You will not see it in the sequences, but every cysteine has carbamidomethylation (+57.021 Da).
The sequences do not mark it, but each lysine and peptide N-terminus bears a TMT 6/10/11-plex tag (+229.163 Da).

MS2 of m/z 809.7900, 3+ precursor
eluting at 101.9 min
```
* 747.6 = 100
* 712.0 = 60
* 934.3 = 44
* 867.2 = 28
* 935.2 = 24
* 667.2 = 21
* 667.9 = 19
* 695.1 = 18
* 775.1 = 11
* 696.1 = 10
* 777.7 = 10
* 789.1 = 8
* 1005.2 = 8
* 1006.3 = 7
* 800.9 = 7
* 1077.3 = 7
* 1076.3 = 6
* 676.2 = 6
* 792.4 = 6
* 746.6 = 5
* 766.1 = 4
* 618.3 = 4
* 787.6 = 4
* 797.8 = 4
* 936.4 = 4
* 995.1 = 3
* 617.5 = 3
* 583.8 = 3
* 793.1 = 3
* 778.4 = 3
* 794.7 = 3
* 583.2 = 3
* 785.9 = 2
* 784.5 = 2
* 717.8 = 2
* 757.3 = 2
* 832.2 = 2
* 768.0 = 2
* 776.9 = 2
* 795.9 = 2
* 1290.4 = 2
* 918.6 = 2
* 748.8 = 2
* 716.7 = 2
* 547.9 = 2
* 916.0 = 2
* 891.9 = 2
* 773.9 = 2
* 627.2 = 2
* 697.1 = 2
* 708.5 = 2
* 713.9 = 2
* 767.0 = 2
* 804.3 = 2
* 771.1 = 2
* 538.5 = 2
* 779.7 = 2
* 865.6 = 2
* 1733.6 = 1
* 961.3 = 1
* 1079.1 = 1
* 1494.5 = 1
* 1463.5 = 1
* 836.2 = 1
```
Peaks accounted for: {"667.2": "y15++ or b12-H2O++", "676.2": "b12++", "695.1": "y7", "696.1": "y7 iso1", "712.0": "b13++", "747.6": "b14++", "766.1": "y8", "767.0": "y8 iso1", "800.9": "y18-H2O++", "867.2": "b17++", "934.3": "y10", "935.2": "y10 iso1", "1005.2": "y11", "1076.3": "y12", "1077.3": "b9-NH3"}
Peptide matches:
#1 QPPASVATLASVAAPAAPPASAPR - 90%
Mods: only the fixed ones
Elemental formula: C105[13C]4H180N29[15N]O32
Calculated mass: 2426.3484 Da
Error: -0.1 ppm
Species: Mus musculus

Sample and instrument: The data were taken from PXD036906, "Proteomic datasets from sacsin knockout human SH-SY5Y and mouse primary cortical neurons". Origin (species): Mus musculus. Digestion was done with trypsin. Fragmentation | CID. The fragment scans are low resolution (about ±0.5 m/z).